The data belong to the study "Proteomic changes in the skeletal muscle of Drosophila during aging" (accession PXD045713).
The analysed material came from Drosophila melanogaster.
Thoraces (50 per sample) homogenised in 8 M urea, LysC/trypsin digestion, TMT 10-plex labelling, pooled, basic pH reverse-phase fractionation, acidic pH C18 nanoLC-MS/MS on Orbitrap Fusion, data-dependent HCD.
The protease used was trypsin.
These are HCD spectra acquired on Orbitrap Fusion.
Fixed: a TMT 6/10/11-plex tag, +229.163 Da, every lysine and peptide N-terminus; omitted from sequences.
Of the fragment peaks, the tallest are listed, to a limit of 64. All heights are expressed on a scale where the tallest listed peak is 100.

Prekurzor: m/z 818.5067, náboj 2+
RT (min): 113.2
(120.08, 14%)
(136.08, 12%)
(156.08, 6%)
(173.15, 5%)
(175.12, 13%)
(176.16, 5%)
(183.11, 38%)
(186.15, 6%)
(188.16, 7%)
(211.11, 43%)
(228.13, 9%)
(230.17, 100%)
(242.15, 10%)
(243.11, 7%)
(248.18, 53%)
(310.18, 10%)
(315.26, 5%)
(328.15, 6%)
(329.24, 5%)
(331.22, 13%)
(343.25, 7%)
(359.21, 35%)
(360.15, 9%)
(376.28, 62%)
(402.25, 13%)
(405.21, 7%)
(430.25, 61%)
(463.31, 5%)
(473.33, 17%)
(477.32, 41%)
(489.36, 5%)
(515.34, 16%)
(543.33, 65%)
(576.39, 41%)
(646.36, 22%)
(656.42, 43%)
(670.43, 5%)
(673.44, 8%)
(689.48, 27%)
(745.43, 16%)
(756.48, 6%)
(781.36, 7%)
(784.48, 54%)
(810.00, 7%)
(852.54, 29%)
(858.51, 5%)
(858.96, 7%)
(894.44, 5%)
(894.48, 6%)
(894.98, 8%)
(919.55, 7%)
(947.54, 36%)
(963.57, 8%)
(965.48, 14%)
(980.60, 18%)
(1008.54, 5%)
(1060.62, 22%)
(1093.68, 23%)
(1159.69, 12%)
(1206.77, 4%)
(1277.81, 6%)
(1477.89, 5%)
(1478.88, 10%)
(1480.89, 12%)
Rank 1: EAILQYIVTK (near certain)
PTMs: only the fixed ones
Theoretical neutral mass: 1635.0013 Da
Mass error: -1.5 ppm
Intensity explained: 66%
Cleavages seen: 9 of 9
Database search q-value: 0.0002
From protein: Nitric oxide synthase-interacting protein homolog (CG6179, Q9VWV8)
Protein positions: 68-77
Species: Drosophila melanogaster
Observed mass: 1634.999 Da
Peak identities: [(136.08, "imm(Y)"), (230.17, "whole tag"), (242.15, "internal LQ"), (331.22, "a1"), (359.21, "b1"), (376.28, "y1"), (402.25, "a2"), (405.21, "internal LQY"), (430.25, "b2"), (477.32, "y2"), (515.34, "a3"), (543.33, "b3"), (576.39, "y3"), (656.42, "b4"), (689.48, "y4"), (756.48, "a5"), (784.48, "b5"), (810.00, "p-NH3++"), (852.54, "y5"), (919.55, "a6"), (947.54, "b6"), (963.57, "y6-NH3"), (980.60, "y6"), (1060.62, "b7"), (1093.68, "y7"), (1159.69, "b8"), (1206.77, "y8"), (1277.81, "y9")]